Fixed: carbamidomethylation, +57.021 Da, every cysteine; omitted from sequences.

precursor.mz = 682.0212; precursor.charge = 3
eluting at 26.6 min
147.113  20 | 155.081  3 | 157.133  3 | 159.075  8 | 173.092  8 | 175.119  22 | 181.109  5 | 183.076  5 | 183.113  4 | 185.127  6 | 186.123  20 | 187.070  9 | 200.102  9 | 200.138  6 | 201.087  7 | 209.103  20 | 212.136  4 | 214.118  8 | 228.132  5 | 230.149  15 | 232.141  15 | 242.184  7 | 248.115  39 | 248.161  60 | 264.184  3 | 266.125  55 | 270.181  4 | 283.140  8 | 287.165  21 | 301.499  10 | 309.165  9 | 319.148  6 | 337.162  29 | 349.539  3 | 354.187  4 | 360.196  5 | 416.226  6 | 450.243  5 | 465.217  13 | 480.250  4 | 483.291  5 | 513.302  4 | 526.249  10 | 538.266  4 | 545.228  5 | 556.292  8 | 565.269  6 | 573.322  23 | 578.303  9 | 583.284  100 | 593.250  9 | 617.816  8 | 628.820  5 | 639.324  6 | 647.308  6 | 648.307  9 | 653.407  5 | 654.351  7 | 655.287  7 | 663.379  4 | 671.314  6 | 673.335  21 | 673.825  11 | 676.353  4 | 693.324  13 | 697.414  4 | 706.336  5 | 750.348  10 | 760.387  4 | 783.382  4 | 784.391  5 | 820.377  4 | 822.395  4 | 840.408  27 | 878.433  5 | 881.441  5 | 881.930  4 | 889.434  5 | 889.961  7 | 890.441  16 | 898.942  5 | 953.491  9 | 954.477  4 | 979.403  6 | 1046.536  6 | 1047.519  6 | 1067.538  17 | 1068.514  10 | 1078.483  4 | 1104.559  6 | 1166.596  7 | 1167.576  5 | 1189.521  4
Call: GAHAQLDGKVNIGKEYDTK
Posterior probability: 0.99
Mods: none
Formula: C88H142N26O30
Calculated mass: 2043.0385 Da
Precursor mass error: +1.6 ppm
Intensity explained: 51%
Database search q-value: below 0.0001
Fragment matches: 248.161 = y2, 266.125 = b3, 248.115 = b3-H2O, 337.162 = b4, 840.408 = y7, 186.123 = GK internal, 209.103 = AH internal, 147.113 = y1, 1067.538 = y9, 890.441 = b17-NH3^2, 230.149 = y2-H2O, 693.324 = b7, 465.217 = b5, 526.249 = y4, 750.348 = b8, 200.102 = AQ internal, 953.491 = y8, 309.165 = a4, 578.303 = b6, 173.092 = y3-H2O^2, 214.118 = VN internal, 1166.596 = y10, 655.287 = y5, 889.961 = y16^2, 639.324 = y11-NH3^2, 319.148 = b4-H2O, 200.138 = NI-CO internal, 228.132 = NI internal, 878.433 = b9, 450.243 = HAQL internal, 881.441 = y16-NH3^2, 898.942 = b17^2, 181.109 = AH-CO internal, 480.250 = b10-H2O^2, 822.395 = y7-H2O, 783.382 = y6, 676.353 = y12^2

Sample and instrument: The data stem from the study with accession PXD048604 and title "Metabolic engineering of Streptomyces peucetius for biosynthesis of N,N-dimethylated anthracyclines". The sample analysed here came from Streptomyces peucetius subsp. caesius. Enzyme used for proteolysis: trypsin. Mass spectrometer Q Exactive HF, fragmentation HCD.